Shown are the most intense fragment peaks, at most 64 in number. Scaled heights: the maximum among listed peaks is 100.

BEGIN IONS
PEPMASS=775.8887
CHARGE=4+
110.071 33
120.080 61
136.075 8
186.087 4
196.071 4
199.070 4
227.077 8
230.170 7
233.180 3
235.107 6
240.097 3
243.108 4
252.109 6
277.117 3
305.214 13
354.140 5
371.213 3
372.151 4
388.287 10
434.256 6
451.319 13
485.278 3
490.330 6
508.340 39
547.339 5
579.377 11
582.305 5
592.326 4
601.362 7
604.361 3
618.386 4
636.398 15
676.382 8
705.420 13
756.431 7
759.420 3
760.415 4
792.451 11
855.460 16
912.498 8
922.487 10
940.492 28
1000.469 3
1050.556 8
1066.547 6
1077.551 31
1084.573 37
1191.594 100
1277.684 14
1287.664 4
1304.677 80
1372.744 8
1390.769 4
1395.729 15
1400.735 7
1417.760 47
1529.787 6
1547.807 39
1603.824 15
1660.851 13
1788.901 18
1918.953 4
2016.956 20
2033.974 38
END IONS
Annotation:
m/z 110.071: H immonium
m/z 120.080: F immonium
m/z 136.075: Y immonium
m/z 186.087: int. GQ
m/z 243.108: int. GGQ
m/z 252.109: int. HN
m/z 277.117: int. FE
m/z 305.214: cleaved tag
m/z 372.151: int. EGGQ
m/z 434.256: b1
m/z 451.319: y1
m/z 490.330: y2-H2O
m/z 508.340: y2
m/z 547.339: b2
m/z 579.377: y3
m/z 618.386: y4-H2O
m/z 636.398: y4
m/z 676.382: b3
m/z 705.420: y5
m/z 759.420: b4-H2O
m/z 792.451: y6
m/z 912.498: a5
m/z 922.487: b5-H2O
m/z 940.492: b5
m/z 1050.556: y8-H2O
m/z 1077.551: b6
m/z 1191.594: b7
m/z 1304.677: b8
m/z 1400.735: b9-NH3
m/z 1417.760: b9
m/z 1529.787: b10-NH3
m/z 1603.824: b11
m/z 1660.851: b12
m/z 1788.901: b13
Best candidate: (tmtpro)-EIETYHNLLEGGQEDFESS(-h2o)GAGK(tmtpro)
Est. probability: 85%
Close rivals: none in contention
Modifications: a TMTpro tag on the N-terminus, dehydration on S19 and a TMTpro tag on K23 | Calculated mass: 3099.5282 Da | Share of listed intensity explained: 68% | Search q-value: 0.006 | Protein match: Keratin, type I cytoskeletal 9 (KRT9, P35527) | Protein positions: 450-472 | Stretches of unproven order: T4-Y5, E10-G11, E14-E17

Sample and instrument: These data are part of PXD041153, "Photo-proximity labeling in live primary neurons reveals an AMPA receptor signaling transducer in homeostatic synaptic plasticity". Biological source: Rattus norvegicus. The sample: material: primary neurons. For digestion, trypsin was used. Recorded on Orbitrap Exploris 480. Fragment peaks have been charge-reduced to 1+ wherever their charge could be determined.